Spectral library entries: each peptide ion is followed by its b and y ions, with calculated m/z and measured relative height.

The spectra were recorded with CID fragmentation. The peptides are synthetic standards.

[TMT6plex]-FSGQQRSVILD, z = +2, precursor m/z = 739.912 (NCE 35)
247.13,1 <y2>
377.24,10 <b1>
464.27,7 <b2>
467.26,11 <b6^2+>
510.77,13 <b7^2+>
521.29,6 <b3>
546.31,34 <y5>
551.80,2 <y10^2+>
560.31,72 <b8^2+>
616.85,100 <b9^2+>
649.35,15 <b4>
673.39,83 <b10^2+>
702.41,6 <y6>
777.41,11 <b5>
830.47,4 <y7>
933.51,6 <b6>
958.53,1 <y8>
1015.55,10 <y9>
1020.54,2 <b7>
1102.59,31 <y10>
1119.61,8 <b8>
1232.69,8 <b9>

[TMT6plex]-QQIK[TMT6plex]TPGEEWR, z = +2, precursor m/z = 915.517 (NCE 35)
358.23,23 <b1>
361.20,72 <y2>
486.29,33 <b2>
490.24,27 <y3>
529.34,5 <b5^2+>
577.87,2 <b6^2+>
599.37,27 <b3>
616.34,9 <y8^2+>
619.28,4 <y4>
670.90,16 <b8^2+>
672.88,10 <y9^2+>
676.30,9 <y5>
735.42,35 <b9^2+>
736.91,18 <y10^2+>
773.36,89 <y6>
828.46,36 <b10^2+>
874.41,49 <y7>
956.63,63 <b4>
1057.68,74 <b5>
1154.73,3 <b6>
1211.75,5 <b7>
1231.66,46 <y8>
1340.79,49 <b8>
1344.75,23 <y9>
1469.84,100 <b9>
1472.81,28 <y10>
1655.92,28 <b10>

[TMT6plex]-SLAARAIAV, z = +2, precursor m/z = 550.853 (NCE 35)
189.12,2 <y2>
317.20,4 <b1>
364.73,13 <b5^2+>
400.25,6 <b6^2+>
430.29,4 <b2>
456.80,13 <b7^2+>
492.31,19 <b8^2+>
501.32,100 <b3>
529.35,2 <y5>
572.36,5 <b4>
600.38,3 <y6>
671.42,7 <y7>
784.50,8 <y8>
912.58,1 <b7>

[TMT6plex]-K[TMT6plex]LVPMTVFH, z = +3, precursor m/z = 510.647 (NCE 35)
156.08,16 <y1>
294.22,3 <b1^2+>
303.15,9 <y2>
350.76,5 <b2^2+>
400.29,31 <b3^2+>
402.21,1 <y3>
448.82,1 <b4^2+>
503.26,8 <y4>
514.34,1 <b5^2+>
564.86,41 <b6^2+>
614.40,100 <b7^2+>
687.93,82 <b8^2+>
731.35,8 <y6>
799.58,5 <b3>

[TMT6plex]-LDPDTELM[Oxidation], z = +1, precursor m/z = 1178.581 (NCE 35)
343.25,3 <b1>
458.28,100 <b2>
670.36,64 <b4>
721.31,15 <y6>
771.41,7 <b5>
836.33,7 <y7>
900.45,55 <b6>
1013.54,91 <b7>

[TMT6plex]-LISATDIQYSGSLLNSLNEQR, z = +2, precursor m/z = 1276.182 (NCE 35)
456.34,18 <b2>
543.37,18 <b3>
546.26,5 <y4>
614.41,13 <b4>
659.35,4 <y5>
715.46,14 <b5>
746.38,16 <y6>
830.48,100 <b6>
860.42,20 <y7>
861.44,6 <y15^2+>
943.57,34 <b7>
969.48,1 <y17^2+>
973.51,18 <y8>
1048.52,3 <y19^2+>
1071.62,37 <b8>
1086.59,9 <y9>
1173.62,9 <y10>
1230.64,22 <y11>
1234.69,29 <b9>
1317.68,35 <y12>
1321.72,15 <b10>
1378.74,5 <b11>
1465.77,8 <b12>
1480.74,42 <y13>
1578.86,9 <b13>
1608.80,34 <y14>
1691.94,16 <b14>
1721.88,80 <y15>
1805.98,10 <b15>
1836.91,18 <y16>
1893.02,2 <b16>
1937.96,14 <y17>

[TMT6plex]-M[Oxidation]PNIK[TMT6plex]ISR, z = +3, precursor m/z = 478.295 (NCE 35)
175.12,25 <y1>
528.84,100 <y7^2+>
529.83,75 <b5^2+>
586.37,50 <b6^2+>
629.88,100 <b7^2+>

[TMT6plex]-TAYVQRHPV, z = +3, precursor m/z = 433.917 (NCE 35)
215.14,21 <y2>
318.68,1 <y5^2+>
368.22,1 <y6^2+>
402.26,4 <b2>
474.78,11 <b6^2+>
508.30,2 <y4>
543.31,100 <b7^2+>
565.32,7 <b3>
636.36,4 <y5>
664.39,2 <b4>

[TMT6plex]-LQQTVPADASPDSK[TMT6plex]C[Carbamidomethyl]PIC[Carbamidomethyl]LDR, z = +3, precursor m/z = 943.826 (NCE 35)
343.25,4 <b1>
387.20,2 <y6^2+>
471.31,8 <b2>
563.26,3 <y4>
599.37,7 <b3>
645.85,2 <y8^2+>
689.36,100 <y9^2+>
700.42,15 <b4>
746.88,2 <y10^2+>
773.40,9 <y6>
795.40,17 <y11^2+>
799.49,35 <b5>
838.92,6 <y12^2+>
874.44,53 <y13^2+>
931.95,15 <y14^2+>
933.43,7 <y7>
949.03,2 <b14^2+>
967.58,3 <b7>
1016.00,32 <y16^2+>
1029.04,6 <b15^2+>
1065.53,4 <y17^2+>
1077.57,2 <b16^2+>
1082.60,38 <b8>
1116.05,6 <y18^2+>
1134.11,5 <b17^2+>
1153.64,2 <b9>
1180.08,5 <y19^2+>
1214.12,3 <b18^2+>
1240.67,4 <b10>
1244.11,6 <y20^2+>
1270.67,2 <b19^2+>
1290.69,5 <y8>
1328.18,23 <b20^2+>
1337.73,12 <b11>
1377.72,3 <y9>
1452.75,18 <b12>
1589.80,3 <y11>
1747.87,2 <y13>

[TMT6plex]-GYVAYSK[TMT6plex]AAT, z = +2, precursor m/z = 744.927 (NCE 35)
287.19,4 <b1>
450.26,26 <b2>
549.32,25 <b3>
614.36,45 <b7^2+>
619.40,8 <y4>
620.36,24 <b4>
649.88,69 <b8^2+>
685.40,100 <b9^2+>
706.43,15 <y5>
783.42,13 <b5>
869.49,25 <y6>
870.46,6 <b6>
940.53,36 <y7>
1039.60,13 <y8>
1202.66,6 <y9>